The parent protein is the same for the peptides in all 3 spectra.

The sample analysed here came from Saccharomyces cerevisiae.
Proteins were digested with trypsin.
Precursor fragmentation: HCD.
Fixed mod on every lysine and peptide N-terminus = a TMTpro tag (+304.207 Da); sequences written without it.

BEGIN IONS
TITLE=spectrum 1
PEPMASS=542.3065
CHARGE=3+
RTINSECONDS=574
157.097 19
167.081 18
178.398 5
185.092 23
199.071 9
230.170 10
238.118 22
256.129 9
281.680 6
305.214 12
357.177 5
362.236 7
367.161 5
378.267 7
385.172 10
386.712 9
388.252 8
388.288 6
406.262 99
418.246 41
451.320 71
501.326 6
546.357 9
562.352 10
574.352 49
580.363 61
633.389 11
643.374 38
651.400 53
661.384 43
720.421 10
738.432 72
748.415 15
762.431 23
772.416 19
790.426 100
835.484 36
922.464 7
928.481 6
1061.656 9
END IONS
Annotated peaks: 790.43 -> b5, 406.26 -> b1, 738.43 -> y4, 451.32 -> y1, 580.36 -> y2, 651.40 -> y3, 574.35 -> b3, 661.38 -> b4, 418.25 -> y5++, 643.37 -> b4-H2O, 835.48 -> y5, 185.09 -> int(PS), 762.43 -> a5, 238.12 -> int(PAS-H2O), 157.10 -> int(PS-CO), 772.42 -> b5-H2O, 167.08 -> int(PS-H2O), 305.21 -> whole tag, 633.39 -> y3-H2O, 720.42 -> y4-H2O, 385.17 -> int(PASE), 562.35 -> y2-H2O, 546.36 -> a3, 256.13 -> int(PAS), 378.27 -> a1, 281.68 -> y2-H2O++
Possible sequences:
#1 TPASEPSAEK (prob. 99%)

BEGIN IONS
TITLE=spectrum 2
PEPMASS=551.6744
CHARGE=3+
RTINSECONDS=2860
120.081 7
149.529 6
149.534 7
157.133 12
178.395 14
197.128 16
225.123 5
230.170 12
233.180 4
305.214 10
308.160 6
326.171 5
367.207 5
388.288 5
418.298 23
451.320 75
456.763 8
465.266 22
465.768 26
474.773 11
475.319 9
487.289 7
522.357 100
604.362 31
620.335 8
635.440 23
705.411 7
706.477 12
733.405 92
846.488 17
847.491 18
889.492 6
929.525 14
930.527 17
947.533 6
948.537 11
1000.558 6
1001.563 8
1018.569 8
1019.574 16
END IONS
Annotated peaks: 522.36 -> y2, 733.41 -> b4, 451.32 -> y1, 604.36 -> b3, 418.30 -> b1, 635.44 -> y3, 847.49 -> b5 M+1, 846.49 -> b5, 929.53 -> b6-H2O, 706.48 -> y4, 305.21 -> whole tag, 475.32 -> b2, 1018.57 -> b7, 705.41 -> a4, 947.53 -> b6, 1000.56 -> b7-H2O
Possible sequences:
#1 LGEELTAIAK (prob. 99%)

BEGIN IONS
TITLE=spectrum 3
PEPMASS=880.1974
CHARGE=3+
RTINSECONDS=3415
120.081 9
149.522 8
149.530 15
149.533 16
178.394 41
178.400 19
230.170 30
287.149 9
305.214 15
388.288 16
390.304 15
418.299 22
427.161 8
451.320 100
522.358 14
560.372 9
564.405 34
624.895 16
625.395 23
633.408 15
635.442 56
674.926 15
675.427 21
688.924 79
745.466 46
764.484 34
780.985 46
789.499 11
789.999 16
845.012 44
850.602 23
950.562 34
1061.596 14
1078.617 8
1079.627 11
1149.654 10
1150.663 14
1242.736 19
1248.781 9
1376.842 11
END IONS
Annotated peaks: 451.32 -> y1, 688.92 -> b7++, 635.44 -> y3, 745.47 -> b8++, 780.99 -> b9++, 845.01 -> b10++, 764.48 -> y4, 950.56 -> y5, 564.41 -> y2, 850.60 -> b2, 625.40 -> b6++ M+1, 418.30 -> b1, 624.90 -> b6++, 305.21 -> whole tag, 390.30 -> a1, 1061.60 -> y6-NH3, 1150.66 -> y7 M+1, 1376.84 -> b7, 1079.63 -> y6 M+1, 1149.65 -> y7, 560.37 -> b5++, 1248.78 -> b6, 1078.62 -> y6
Possible sequences:
#1 IKPTAEQLAQWEALK (prob. 99%)

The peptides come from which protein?
Small ribosomal subunit protein uS7m (RSM7, P47150).

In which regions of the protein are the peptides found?
TPASEPSAEK (32-41), IKPTAEQLAQWEALK (88-102), LGEELTAIAK (212-221).

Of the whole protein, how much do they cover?
35 of the 247 residues, or 14%.